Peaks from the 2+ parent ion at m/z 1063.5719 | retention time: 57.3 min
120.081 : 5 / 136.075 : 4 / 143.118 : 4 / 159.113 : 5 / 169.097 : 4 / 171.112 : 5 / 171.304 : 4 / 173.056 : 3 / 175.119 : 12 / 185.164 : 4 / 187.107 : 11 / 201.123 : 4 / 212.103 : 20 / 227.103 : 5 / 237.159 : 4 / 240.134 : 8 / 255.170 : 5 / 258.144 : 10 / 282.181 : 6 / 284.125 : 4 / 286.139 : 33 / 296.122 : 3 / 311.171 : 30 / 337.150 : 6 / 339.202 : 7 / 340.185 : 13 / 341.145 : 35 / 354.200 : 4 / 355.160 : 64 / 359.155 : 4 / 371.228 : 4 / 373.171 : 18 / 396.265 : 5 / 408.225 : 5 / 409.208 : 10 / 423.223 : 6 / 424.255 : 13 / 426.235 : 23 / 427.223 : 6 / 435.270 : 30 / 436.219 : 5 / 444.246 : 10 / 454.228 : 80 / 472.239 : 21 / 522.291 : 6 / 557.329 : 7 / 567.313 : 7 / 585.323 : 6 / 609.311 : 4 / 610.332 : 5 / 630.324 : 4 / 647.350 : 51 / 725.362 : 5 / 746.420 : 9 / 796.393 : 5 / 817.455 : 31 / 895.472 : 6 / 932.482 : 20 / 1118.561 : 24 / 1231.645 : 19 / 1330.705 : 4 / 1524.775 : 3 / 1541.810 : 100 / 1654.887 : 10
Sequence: DGLSVIPNVLWDAVPDFLR
Confidence in the match: 99%
Mods: none; Calculated monoisotopic mass: 2125.1208 Da; Mass error: +4.0 ppm; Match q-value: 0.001
Peaks accounted for:
120.081 : 5 "imm. F" / 136.075 : 4 "unknown" / 143.118 : 4 "internal GL-CO" / 159.113 : 5 "internal SV-CO" / 169.097 : 4 "internal SV-H2O" / 171.112 : 5 "internal GL" / 171.304 : 4 "unknown" / 173.056 : 3 "b2+" / 175.119 : 12 "y1+" / 185.164 : 4 "unknown" / 187.107 : 11 "internal SV" / 201.123 : 4 "internal LS" / 212.103 : 20 "internal PN" / 227.103 : 5 "unknown" / 237.159 : 4 "unknown" / 240.134 : 8 "unknown" / 255.170 : 5 "unknown" / 258.144 : 10 "a3+" / 282.181 : 6 "unknown" / 284.125 : 4 "unknown" / 286.139 : 33 "b3+" / 296.122 : 3 "unknown" / 311.171 : 30 "internal PNV" / 337.150 : 6 "unknown" / 339.202 : 7 "unknown" / 340.185 : 13 "unknown" / 341.145 : 35 "unknown" / 354.200 : 4 "unknown" / 355.160 : 64 "b4-H2O+" / 359.155 : 4 "unknown" / 371.228 : 4 "unknown" / 373.171 : 18 "b4+" / 396.265 : 5 "unknown" / 408.225 : 5 "unknown" / 409.208 : 10 "unknown" / 423.223 : 6 "unknown" / 424.255 : 13 "internal VIPN" / 426.235 : 23 "unknown" / 427.223 : 6 "unknown" / 435.270 : 30 "y3+" / 436.219 : 5 "unknown" / 444.246 : 10 "a5+" / 454.228 : 80 "b5-H2O+" / 472.239 : 21 "b5+" / 522.291 : 6 "unknown" / 557.329 : 7 "a6+" / 567.313 : 7 "b6-H2O+" / 585.323 : 6 "b6+" / 609.311 : 4 "unknown" / 610.332 : 5 "internal PNVLW" / 630.324 : 4 "y5-NH3+" / 647.350 : 51 "y5+" / 725.362 : 5 "internal PNVLWD" / 746.420 : 9 "y6+" / 796.393 : 5 "unknown" / 817.455 : 31 "y7+" / 895.472 : 6 "unknown" / 932.482 : 20 "y8+" / 1118.561 : 24 "y9+" / 1231.645 : 19 "y10+" / 1330.705 : 4 "y11+" / 1524.775 : 3 "y13-NH3+" / 1541.810 : 100 "y13+" / 1654.887 : 10 "y14+"

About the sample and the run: Organism(s): Prorocentrum donghaiense. Trypsin digestion, Strata-X C18 desalting, high-pH reversed-phase fractionation into 10 fractions, each analysed twice by nano-LC-MS/MS on a Q Exactive HF, data-dependent top-30 acquisition, label-free. Sample conditions: material: cells (field phytoplankton); setting: coastal sea, dinoflagellate bloom area; extract: tryptic peptides, high-pH reversed-phase fraction. Enzyme used for proteolysis: trypsin. The fragmentation method was HCD, and the measurements were made on Q Exactive HF.